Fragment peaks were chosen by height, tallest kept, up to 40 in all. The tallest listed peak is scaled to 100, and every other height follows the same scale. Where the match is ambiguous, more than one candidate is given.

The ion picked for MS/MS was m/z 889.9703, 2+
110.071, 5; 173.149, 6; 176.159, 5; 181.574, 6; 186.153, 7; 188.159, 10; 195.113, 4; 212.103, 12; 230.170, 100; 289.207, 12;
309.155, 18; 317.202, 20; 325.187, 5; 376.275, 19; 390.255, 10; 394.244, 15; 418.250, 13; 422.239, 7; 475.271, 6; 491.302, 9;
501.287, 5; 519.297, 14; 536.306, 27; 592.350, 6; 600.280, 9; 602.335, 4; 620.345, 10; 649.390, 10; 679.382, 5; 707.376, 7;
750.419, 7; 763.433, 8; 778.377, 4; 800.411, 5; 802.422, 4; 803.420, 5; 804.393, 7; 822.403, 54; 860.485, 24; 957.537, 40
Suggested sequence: [+229.1629]-STTTSDPPNIC[+57.0215]K[+229.1629] - 99%
PTMs: a TMT 6/10/11-plex tag on the N-terminus, carbamidomethylation on C11 and a TMT 6/10/11-plex tag on K12
Calculated monoisotopic mass: 1777.9286 Da
Precursor mass error: -1.4 ppm
Explained intensity: 83%
Protein: Protein PRRC2C (Prrc2c, Q3TLH4)
Position in protein: 2282-2293
Organism: Mus musculus
Neutral mass: 1777.926 Da
Ion assignments:
| m/z | ion |
|---|---|
| 195.113 | internal PP |
| 212.103 | internal PN |
| 230.170 | tag ion |
| 289.207 | a1 |
| 309.155 | internal PPN |
| 317.202 | b1 |
| 325.187 | internal PNI |
| 376.275 | y1 |
| 390.255 | a2 |
| 418.250 | b2 |
| 422.239 | internal PPNI |
| 491.302 | a3 |
| 501.287 | b3-18 |
| 519.297 | b3 |
| 536.306 | y2 |
| 592.350 | a4 |
| 602.335 | b4-18 |
| 620.345 | b4 |
| 649.390 | y3 |
| 679.382 | a5 |
| 707.376 | b5 |
| 763.433 | y4 |
| 804.393 | b6-18 |
| 822.403 | b6 |
| 860.485 | y5 |
| 957.537 | y6 |

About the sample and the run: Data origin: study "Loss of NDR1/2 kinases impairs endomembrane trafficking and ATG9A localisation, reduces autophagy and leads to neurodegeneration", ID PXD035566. Species sampled: Mus musculus. Conditions of this sample: strain: C57BL/6J background; material: hippocampus; time: postnatal day 20; extract: total proteome (phospho-enrichment flow-through), high-pH reversed-phase fraction; tmt mix: 5 control and 5 Ndr1/2 double knockout hippocampi; fraction: high-pH fraction 4. Digestion of the proteins employed trypsin. Acquisition details: instrument Orbitrap Eclipse, fragmentation HCD.